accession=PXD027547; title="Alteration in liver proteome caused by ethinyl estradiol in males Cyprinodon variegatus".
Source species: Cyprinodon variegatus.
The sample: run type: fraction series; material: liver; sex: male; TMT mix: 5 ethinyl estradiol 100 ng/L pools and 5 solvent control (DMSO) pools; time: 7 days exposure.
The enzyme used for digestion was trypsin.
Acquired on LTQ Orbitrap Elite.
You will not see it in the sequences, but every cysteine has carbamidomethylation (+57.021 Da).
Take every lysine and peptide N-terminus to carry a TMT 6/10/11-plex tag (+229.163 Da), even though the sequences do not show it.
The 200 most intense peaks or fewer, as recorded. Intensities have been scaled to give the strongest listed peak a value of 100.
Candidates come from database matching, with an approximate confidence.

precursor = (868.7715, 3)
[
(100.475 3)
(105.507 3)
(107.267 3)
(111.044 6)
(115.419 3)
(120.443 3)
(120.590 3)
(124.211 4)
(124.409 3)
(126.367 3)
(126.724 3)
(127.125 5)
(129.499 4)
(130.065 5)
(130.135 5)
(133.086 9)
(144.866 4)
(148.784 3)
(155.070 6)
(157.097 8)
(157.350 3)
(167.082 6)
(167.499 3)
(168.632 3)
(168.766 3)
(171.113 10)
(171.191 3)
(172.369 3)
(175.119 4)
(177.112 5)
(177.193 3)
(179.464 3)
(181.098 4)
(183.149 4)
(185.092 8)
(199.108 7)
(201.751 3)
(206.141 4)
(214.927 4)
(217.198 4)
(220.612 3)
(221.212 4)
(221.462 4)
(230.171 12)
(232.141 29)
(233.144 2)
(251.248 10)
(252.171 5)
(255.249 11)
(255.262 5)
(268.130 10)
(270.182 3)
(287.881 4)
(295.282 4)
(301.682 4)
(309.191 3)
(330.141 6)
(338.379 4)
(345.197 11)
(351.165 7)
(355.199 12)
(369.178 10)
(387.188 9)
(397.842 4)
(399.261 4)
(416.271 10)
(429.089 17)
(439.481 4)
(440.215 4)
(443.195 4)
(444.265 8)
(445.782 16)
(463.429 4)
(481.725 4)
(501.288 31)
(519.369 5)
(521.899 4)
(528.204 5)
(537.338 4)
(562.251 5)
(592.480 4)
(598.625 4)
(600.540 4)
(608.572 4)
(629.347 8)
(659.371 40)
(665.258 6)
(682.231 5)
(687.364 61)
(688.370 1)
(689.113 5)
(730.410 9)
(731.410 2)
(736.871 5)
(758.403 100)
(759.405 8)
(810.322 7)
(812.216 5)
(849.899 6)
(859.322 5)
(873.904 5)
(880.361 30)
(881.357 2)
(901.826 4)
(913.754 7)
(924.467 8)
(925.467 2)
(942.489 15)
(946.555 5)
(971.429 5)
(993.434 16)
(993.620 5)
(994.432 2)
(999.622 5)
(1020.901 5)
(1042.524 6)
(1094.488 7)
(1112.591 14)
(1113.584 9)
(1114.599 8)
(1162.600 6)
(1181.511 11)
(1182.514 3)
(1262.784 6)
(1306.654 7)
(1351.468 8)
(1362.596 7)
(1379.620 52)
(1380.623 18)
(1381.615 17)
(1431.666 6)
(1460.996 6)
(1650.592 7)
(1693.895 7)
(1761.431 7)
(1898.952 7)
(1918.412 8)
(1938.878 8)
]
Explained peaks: 127.13 tag reporter, 130.14 tag reporter, 157.10 internal-VG, 167.08 internal-PS-H2O, 171.11 internal-IG, 175.12 y1, 181.10 internal-PT-H2O, 185.09 internal-PS, 199.11 internal-PT, 230.17 cleaved tag, 232.14 y2, 233.14 y2 isotope, 330.14 y3-NH3, 345.20 b1, 355.20 internal-PSIG, 387.19 internal-PTST, 416.27 a2, 444.27 b2, 501.29 b3, 562.25 y5, 659.37 a4, 687.36 b4, 688.37 b4 isotope, 730.41 a5, 731.41 a5 isotope, 758.40 b5, 759.41 b5 isotope, 880.36 y8, 881.36 y8 isotope, 924.47 b7-H2O, 925.47 b7-H2O isotope, 942.49 b7, 993.43 y9, 994.43 y9 isotope, 1094.49 y10, 1112.59 b9, 1181.51 y11, 1182.51 y11 isotope, 1362.60 y13-NH3, 1379.62 y13, 1380.62 y13 isotope, 1381.62 y13 2nd isotope
Candidate sequences:
* DVGWAPSIGLPTSTIASCSQDGR, 99%
PTMs: only the fixed ones
Chemical formula: C108[13C]4H179N30[15N]O38S
Calculated monoisotopic mass: 2603.2853 Da
Mass error: +2.8 ppm
Order not fixed by the main ion series: P6-S7, I8-G9, P11-T12, A16-C18, S19-D21